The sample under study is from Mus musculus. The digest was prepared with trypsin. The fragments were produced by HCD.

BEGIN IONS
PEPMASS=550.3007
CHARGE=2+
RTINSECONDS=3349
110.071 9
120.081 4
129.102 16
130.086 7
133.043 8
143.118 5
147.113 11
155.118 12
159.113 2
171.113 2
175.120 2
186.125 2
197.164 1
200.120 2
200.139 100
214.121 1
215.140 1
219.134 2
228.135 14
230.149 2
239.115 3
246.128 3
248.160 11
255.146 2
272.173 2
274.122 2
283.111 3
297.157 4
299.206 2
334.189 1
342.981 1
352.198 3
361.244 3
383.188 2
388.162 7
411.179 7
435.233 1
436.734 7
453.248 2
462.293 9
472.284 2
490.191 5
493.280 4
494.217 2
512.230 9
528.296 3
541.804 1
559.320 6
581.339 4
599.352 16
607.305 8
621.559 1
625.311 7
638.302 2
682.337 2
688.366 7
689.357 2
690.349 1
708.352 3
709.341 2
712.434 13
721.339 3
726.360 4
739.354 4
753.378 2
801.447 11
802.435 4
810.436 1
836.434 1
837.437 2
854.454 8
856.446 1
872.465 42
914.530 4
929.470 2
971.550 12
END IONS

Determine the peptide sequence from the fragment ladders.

The 2+ precursor at m/z 550.3007 corresponds to a neutral mass of 1098.587 Da.

y series, C-terminal residue first, counted from water plus a proton (19.018):
y1 147.113: +128.095 = K
y2 248.160: +101.047 = T
y3 361.244: +113.084 = L/I
y4 462.293: +101.049 = T
y5 599.352: +137.059 = H
y6 712.434: +113.082 = L/I
y7 872.465: +160.031 = C(+57.02)
From the final y ion to the whole peptide (MH+): 227.13 = a gap that could be A + R, or L/I + N, or Q + V

b ions, from the N-terminus, starting at a proton (1.007):
b2 228.135: +227.128 = a gap that could be A + R, or L/I + N, or Q + V
b3 388.162: +160.027 = C(+57.02)
b5 638.302: +250.140 = a gap that could be H + L/I
b6 739.354: +101.052 = T
Gap between the last b ion and the whole peptide (MH+, less water): 342.23 = a gap of unknown composition

Partial sequence: <gap 227.128>C[+57.0215]LHTLTK. Read L as L or I.

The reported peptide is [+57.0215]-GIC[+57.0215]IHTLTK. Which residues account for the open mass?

[+57.0215]-GI weighs 227.127, for the gap of 227.128.
Peptide mass: 1098.586 Da (calculated).

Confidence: very likely, 85%
Peak assignments: 147.113 = y1+, 248.160 = y2+, 361.244 = y3+, 462.293 = y4+, 599.352 = y5+, 712.434 = y6+, 872.465 = y7+, 436.734 = y7++, 493.280 = y8++, 228.135 = b2+, 388.162 = b3+, 638.302 = b5+, 739.354 = b6+, 129.102 = y1-H2O+, 130.086 = y1-NH3+, 230.149 = y2-H2O+, 581.339 = y5-H2O+, 854.454 = y7-H2O+, 721.339 = b6-H2O+, 200.139 = a2+, 215.140 = int(TL), 239.115 = int(HT), 246.128 = int(IC[+57.0215]-CO), 274.122 = int(IC[+57.0215]), 334.189 = int(IHT-H2O), 352.198 = int(IHT), 411.179 = int(C[+57.0215]IH), 453.248 = int(HTLT), 512.230 = int(C[+57.0215]IHT), 110.071 = immonium H, 133.043 = immonium C(cam)